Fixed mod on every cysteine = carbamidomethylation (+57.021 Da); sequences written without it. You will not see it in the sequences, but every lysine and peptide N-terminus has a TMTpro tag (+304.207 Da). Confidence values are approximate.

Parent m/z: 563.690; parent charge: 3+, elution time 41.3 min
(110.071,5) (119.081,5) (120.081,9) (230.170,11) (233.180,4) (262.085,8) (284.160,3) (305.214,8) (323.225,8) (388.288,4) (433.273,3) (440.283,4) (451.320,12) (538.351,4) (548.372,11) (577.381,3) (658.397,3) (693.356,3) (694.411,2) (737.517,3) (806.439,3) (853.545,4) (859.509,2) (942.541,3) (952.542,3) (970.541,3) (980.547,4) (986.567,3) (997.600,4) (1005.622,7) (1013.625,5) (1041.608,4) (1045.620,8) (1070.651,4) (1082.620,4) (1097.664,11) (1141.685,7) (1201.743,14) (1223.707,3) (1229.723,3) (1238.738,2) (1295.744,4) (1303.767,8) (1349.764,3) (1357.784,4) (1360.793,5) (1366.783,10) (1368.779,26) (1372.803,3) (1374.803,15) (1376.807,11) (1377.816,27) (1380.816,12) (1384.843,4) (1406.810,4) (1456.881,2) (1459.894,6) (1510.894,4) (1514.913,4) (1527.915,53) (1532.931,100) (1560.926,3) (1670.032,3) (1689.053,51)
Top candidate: KEFGAPK [0.90]
Modifications: only the fixed ones; Molecular formula: C60[13C]21H132N12[15N]6O19; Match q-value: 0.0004; Protein's organism: Rattus norvegicus; Measured neutral mass: 1688.048 Da
Explained peaks: 120.081: immonium F, 305.214: tag ion, 451.320: y1+, 548.372: y2+, 737.517: b1+, 952.542: y6+, 1013.625: b3+, 1070.651: b4+, 1141.685: b5+, 1238.738: b6+, 1689.053: prec+

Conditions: Organism(s): Rattus norvegicus. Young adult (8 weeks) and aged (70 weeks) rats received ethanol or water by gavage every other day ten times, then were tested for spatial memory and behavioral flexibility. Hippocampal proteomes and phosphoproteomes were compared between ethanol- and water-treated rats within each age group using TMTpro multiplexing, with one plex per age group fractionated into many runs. The protease used was trypsin. The mass spectrometer was Q Exactive HF.